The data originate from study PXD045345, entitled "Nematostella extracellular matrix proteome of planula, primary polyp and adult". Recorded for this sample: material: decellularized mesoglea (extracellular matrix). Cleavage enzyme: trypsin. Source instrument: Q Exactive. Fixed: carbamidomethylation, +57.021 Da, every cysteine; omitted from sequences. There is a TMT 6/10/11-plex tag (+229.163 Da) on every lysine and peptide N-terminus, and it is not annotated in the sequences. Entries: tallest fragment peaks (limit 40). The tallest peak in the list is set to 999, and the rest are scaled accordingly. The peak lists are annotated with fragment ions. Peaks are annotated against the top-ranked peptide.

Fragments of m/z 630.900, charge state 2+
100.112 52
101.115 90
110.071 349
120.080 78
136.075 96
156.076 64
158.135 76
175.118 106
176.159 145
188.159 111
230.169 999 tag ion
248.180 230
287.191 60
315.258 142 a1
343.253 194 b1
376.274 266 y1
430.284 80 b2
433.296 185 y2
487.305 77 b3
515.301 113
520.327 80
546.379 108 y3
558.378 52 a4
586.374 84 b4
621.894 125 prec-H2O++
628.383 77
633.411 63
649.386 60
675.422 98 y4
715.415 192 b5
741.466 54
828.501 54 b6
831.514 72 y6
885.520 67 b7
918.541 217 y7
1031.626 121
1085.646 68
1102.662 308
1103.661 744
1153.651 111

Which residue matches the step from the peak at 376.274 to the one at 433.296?
For a gap of 57.022, the match is glycine (G), with residue mass 57.021.

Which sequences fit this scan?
{"LSGVELGK": "99%"}